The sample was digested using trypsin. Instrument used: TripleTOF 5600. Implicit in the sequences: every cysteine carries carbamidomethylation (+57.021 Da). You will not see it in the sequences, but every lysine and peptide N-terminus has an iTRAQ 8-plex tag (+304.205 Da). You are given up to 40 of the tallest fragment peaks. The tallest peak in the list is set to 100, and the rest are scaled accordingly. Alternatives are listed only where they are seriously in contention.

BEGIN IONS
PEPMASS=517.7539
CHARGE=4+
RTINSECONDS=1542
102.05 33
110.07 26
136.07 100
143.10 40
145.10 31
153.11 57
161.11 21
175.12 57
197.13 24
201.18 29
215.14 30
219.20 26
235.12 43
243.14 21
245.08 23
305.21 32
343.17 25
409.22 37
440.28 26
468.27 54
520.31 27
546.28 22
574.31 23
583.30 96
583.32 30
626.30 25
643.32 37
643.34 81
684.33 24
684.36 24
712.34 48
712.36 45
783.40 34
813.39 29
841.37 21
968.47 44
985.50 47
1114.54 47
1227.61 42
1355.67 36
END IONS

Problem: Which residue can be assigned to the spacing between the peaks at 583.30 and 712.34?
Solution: The difference is 129.04, which corresponds to glutamate (E), residue mass 129.04.

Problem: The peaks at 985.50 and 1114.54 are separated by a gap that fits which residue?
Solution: With a residue mass of 129.04, glutamate (E) matches the gap of 129.04.

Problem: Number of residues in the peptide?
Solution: Peptide length = 14 residues.

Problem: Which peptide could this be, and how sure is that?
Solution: YDEELEGERPHSFR
Certainty: 0.99
Close rivals: none

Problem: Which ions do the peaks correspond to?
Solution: 175.12 (y1 +R), 409.22 (y3 +SF), 546.28 (y4 +H), 643.34 (y5 +P), 985.50 (y8 +GER), 1114.54 (y9 +E), 1227.61 (y10 +L), 468.27 (b1 +Y), 583.30 (b2 +D), 712.34 (b3 +E), 626.30 (y5-NH3), 968.47 (y8-NH3), 440.28 (a1), 684.36 (a3), 235.12 (int(PH)), 245.08 (int(DE)), 343.17 (int(GER)), 102.05 (Imm-E), 136.07 (Imm-Y)

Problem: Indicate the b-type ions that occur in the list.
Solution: b1, b2 and b3.

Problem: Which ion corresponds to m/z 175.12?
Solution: The peak at m/z 175.12 is the ion y1, which here means the last residue (R), charge 1+.